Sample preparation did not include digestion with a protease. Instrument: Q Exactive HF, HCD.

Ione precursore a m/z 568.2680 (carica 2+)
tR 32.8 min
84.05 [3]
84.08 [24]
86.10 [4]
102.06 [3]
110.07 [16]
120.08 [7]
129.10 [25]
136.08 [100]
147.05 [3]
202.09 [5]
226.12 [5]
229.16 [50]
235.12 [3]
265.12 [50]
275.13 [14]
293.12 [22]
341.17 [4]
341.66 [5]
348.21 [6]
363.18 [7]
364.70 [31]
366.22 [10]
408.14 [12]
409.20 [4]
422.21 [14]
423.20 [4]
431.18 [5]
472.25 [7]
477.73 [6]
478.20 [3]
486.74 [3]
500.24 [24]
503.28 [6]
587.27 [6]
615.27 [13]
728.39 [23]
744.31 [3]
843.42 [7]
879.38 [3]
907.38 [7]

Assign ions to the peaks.
229.16 (y_2 +PL) | 366.22 (y_3 +H) | 503.28 (y_4 +H) | 728.39 (y_6 +PQ) | 364.70 (y_6^2+) | 843.42 (y_7 +D) | 422.21 (y_7^2+) | 486.74 (y_8^2+ +E) | 293.12 (b_2 +YE) | 408.14 (b_3 +D) | 907.38 (b_7) | 348.21 (y_3-H2O) | 477.73 (y_8-H2O^2+) | 265.12 (a_2) | 879.38 (a_7) | 226.12 (int(PQ)) | 235.12 (int(HP)) | 275.13 (int(HH)) | 363.18 (int(PQH)) | 478.20 (int(DPQH)) | 500.24 (int(PQHH)) | 84.05 (Imm-E-H2O) | 86.10 (Imm-L/I) | 102.06 (Imm-E) | 110.07 (Imm-H) | 136.08 (Imm-Y)

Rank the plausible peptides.
YEDPQHHPL
Confidence: very strong

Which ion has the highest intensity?
The signal at m/z 136.08 corresponds to Imm-Y, namely the immonium ion of tyrosine.